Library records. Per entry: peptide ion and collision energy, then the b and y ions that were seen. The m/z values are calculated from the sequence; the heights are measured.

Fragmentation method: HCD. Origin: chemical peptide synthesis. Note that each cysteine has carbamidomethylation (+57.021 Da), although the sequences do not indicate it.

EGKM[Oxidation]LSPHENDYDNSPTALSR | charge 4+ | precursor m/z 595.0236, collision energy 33
175.119=100 [y1]
187.071=5 [b2]
223.640=8 [y4^2]
262.151=143 [y2]
274.164=5 [y5^2]
315.166=50 [b3]
322.690=681 [y6^2]
331.663=5 [b6^2]
366.206=35 [y7^2]
375.235=290 [y3]
380.189=31 [b7^2]
418.852=4 [b11^3]
446.272=532 [y4]
448.718=19 [b8^2]
462.202=23 [b4]
511.549=5 [b13^3]
540.241=8 [y14^3]
547.320=632 [y5]
570.261=44 [b10^2]
575.286=43 [b5]
578.574=26 [b15^3]
627.775=228 [b11^2]
644.373=999 [y6]
662.318=50 [b6]
668.286=14 [b18^3]
709.306=48 [b12^2]
731.405=63 [y7]
766.820=154 [b13^2]
809.858=7 [y14^2]
823.841=80 [b14^2]
867.357=21 [b15^2]
1025.472=10 [b9]
1254.542=6 [b11]
1532.632=5 [b13]

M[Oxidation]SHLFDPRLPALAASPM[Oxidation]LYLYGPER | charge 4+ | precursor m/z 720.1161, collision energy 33
175.119=218 [y1]
372.134=106 [b3]
401.214=174 [y3]
458.236=596 [y4]
485.218=115 [b4]
621.299=999 [y5]
623.311=83 [b17^3]
627.813=154 [y10^2]
641.324=74 [b11^2]
697.866=160 [b12^2]
733.385=235 [b13^2]
734.383=711 [y6]
747.313=897 [b6]
768.903=190 [b14^2]
798.416=59 [y21^3]
812.419=380 [b15^2]
834.427=246 [y15^2]
860.946=32 [b16^2]
897.446=519 [y7]
934.463=280 [b17^2]
939.495=30 [y17^2]
991.005=86 [b18^2]
1010.531=284 [y8]
1123.586=29 [y20^2]
1157.566=34 [y9]
1210.604=31 [b10]
1210.611=31 [b21^2]
1254.619=45 [y10]

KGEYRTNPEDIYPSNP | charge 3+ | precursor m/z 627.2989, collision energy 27
116.071=466 [y1]
230.114=87 [y2]
315.166=10 [b3]
317.146=12 [y3]
414.198=104 [y4]
538.262=22 [b9^2]
577.262=9 [y5]
595.775=182 [b10^2]
652.318=471 [b11^2]
733.849=999 [b12^2]
782.376=56 [b13^2]
783.365=8 [y13^2]
825.892=176 [b14^2]
849.421=19 [b7]
882.913=340 [b15^2]
1190.544=37 [b10]
1303.628=40 [b11]
1466.691=63 [b12]

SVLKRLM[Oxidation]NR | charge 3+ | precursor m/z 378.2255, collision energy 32
175.119=642 [y1]
187.108=221 [b2]
289.162=44 [y2]
300.192=83 [b3]
353.195=59 [y5^2]
417.242=401 [y6^2]
473.784=999 [y7^2]
523.319=61 [y8^2]
549.281=35 [y4]

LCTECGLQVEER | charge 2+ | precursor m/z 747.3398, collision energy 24
175.119=82 [y1]
274.122=599 [b2]
304.162=127 [y2]
375.170=124 [b3]
433.204=305 [y3]
495.737=59 [y8^2]
504.212=107 [b4]
532.273=248 [y4]
560.259=9 [y9^2]
610.782=111 [y10^2]
660.331=290 [y5]
664.243=54 [b5]
690.798=312 [y11^2]
721.264=38 [b6]
773.415=85 [y6]
830.437=437 [y7]
834.348=69 [b7]
962.407=71 [b8]
990.467=537 [y8]
1061.475=86 [b9]
1119.510=313 [y9]
1190.518=28 [b10]
1220.558=999 [y10]
1319.561=16 [b11]
1380.588=32 [y11]

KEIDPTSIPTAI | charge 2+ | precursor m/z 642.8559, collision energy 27
132.102=82 [y1]
203.139=157 [y2]
258.145=6 [b2]
304.187=27 [y3]
371.229=42 [b3]
386.198=5 [b7^2]
401.239=807 [y4]
442.740=23 [b8^2]
486.256=118 [b4]
491.266=32 [b9^2]
514.324=34 [y5]
541.790=42 [b10^2]
577.309=56 [b11^2]
583.309=6 [b5]
601.356=4 [y6]
684.356=36 [b6]
771.388=98 [b7]
799.456=32 [y8]
884.472=999 [b8]
914.483=6 [y9]
981.525=8 [b9]
1082.573=132 [b10]
1153.610=98 [b11]